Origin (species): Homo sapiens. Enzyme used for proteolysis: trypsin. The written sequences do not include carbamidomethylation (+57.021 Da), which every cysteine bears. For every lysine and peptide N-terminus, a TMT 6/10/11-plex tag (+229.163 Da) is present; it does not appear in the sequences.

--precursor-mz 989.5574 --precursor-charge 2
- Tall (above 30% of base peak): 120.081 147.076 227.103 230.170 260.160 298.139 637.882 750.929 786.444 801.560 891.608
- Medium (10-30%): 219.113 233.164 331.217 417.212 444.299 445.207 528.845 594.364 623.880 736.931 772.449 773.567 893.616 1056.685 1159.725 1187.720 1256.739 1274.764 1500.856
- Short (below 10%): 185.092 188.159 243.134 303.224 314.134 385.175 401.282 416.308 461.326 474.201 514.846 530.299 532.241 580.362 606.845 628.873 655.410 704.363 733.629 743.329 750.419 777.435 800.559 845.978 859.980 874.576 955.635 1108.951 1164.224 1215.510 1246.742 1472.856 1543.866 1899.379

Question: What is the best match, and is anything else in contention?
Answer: TLKPGTMSPEAFLQ (prob. 99%)

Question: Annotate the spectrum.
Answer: [(120.081, "imm. F"), (147.076, "y1+"), (185.092, "int SP"), (219.113, "int AF"), (227.103, "int PE"), (230.170, "tag ion"), (243.134, "y2-NH3+"), (260.160, "y2+"), (298.139, "int PEA"), (303.224, "a1+"), (314.134, "int SPE"), (331.217, "b1+"), (416.308, "a2+"), (444.299, "b2+"), (445.207, "int PEAF"), (474.201, "int PGTMS"), (594.364, "b7++"), (628.873, "b8-H2O++"), (637.882, "b8++"), (704.363, "y6+"), (750.929, "b10++"), (773.567, "a3+"), (777.435, "b11-H2O++"), (786.444, "b11++"), (801.560, "b3+"), (859.980, "b12++"), (955.635, "b5+"), (1056.685, "b6+"), (1159.725, "a7+"), (1187.720, "b7+"), (1256.739, "b8-H2O+"), (1274.764, "b8+"), (1472.856, "a10+"), (1500.856, "b10+")]